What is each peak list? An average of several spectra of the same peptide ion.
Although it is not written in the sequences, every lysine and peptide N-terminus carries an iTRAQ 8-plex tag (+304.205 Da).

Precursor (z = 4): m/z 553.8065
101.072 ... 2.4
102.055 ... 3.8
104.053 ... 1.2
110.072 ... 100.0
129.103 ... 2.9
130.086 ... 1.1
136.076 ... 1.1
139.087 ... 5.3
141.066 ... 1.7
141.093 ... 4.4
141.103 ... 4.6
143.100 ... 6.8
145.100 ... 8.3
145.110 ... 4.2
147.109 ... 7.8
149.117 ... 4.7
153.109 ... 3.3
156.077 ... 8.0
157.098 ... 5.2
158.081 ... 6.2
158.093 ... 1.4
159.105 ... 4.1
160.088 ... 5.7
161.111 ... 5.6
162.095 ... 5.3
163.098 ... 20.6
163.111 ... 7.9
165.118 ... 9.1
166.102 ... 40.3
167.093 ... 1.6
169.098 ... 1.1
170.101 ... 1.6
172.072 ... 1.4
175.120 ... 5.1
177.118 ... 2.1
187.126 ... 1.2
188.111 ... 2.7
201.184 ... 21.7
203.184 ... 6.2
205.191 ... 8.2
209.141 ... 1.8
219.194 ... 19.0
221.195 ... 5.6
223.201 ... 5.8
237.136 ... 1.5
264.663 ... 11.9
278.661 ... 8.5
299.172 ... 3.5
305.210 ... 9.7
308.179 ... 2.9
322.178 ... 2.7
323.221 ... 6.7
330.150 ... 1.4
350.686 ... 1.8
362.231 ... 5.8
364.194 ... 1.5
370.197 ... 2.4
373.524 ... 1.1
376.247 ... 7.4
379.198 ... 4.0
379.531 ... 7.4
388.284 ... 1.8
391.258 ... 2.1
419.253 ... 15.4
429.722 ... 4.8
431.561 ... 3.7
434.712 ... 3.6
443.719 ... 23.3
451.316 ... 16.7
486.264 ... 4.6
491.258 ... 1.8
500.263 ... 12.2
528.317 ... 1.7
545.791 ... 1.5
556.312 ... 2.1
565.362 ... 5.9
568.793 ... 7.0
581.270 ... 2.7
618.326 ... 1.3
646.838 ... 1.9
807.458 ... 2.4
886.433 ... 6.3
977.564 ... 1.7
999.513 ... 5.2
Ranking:
- GGHSGGEIHVGLGNANK (prob. 99%)
Modifications: only the fixed ones | Elemental formula: C80[13C]14H154N30[15N]2O29 | Calculated mass: 2211.1970 Da | Explained intensity: 47% | Source protein: Cytosol non-specific dipeptidase (pepD, P15288) | Residues whose order the peaks leave open: G13-A15
Explained peaks: immonium E (102.06), immonium H (110.07), internal VG-CO (129.10), internal VG (157.10), internal GN (172.07), internal HV-CO (209.14), internal HV (237.14), b3++ (278.66), whole tag (305.21), b4++ (322.18), b5++ (350.69), b1 (362.23), b6-H2O++ (370.20), b6++ (379.20), b9+++ (379.53), a2 (391.26), b2 (419.25), b11+++ (431.56), b7-H2O++ (434.71), b7++ (443.72), y1 (451.32), b8-H2O++ (491.26), b8++ (500.26), a3 (528.32), b3 (556.31), y2 (565.36), b9++ (568.79), b10++ (618.33), b11++ (646.84), y5 (807.46), b7 (886.43), y7 (977.56), b8 (999.51)

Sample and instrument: Sample: Escherichia coli. Fragment ions were generated by HCD.